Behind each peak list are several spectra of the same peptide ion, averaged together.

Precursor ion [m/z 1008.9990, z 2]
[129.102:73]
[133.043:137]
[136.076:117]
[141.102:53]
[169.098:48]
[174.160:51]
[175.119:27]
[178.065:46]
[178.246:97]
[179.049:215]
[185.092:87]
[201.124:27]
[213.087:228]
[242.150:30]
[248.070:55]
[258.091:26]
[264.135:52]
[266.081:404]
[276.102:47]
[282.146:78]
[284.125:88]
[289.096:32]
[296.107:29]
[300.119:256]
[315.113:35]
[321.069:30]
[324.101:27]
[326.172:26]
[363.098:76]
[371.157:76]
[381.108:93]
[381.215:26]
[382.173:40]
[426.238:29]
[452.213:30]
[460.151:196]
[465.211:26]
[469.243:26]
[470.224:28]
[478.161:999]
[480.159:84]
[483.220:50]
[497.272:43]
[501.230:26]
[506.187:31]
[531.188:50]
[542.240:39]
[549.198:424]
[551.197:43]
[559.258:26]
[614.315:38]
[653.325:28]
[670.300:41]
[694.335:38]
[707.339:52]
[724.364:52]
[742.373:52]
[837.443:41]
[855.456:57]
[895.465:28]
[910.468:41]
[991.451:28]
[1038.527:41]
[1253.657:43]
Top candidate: QITSGPSAIGGSITVVAPDSC[+57.0215], probability 90%
Modified residues: carbamidomethylation on C21
Share of listed intensity explained: 72%
Cleavages seen: 8 of 20
Protein: Keratin, type II cuticular Hb5 (KRT85, P78386)
Residues: 466-486
Stretches of unproven order: Q1-I2, T3-A8, G10-V16
Annotation: 179.049 is y1, 266.081 is y2, 381.108 is y3, 478.161 is y4, 549.198 is y5, 242.150 is b2, 742.373 is b8, 855.456 is b9, 248.070 is y2-H2O, 363.098 is y3-H2O, 460.151 is y4-H2O, 531.188 is y5-H2O, 326.172 is b3-NH3, 469.243 is b5-H2O, 470.224 is b5-NH3, 653.325 is b7-H2O, 724.364 is b8-H2O, 837.443 is b9-H2O, 1038.527 is b12-H2O, 141.102 is int AP-CO, 169.098 is int AP, 185.092 is int PS, 201.124 is int SI, 213.087 is int PD, 284.125 is int APD, 300.119 is int PDS, 371.157 is int APDS, 426.238 is int PSAIG, 133.043 is imm C(cam)

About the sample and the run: Derived from Homo sapiens. Precursors were fragmented using HCD.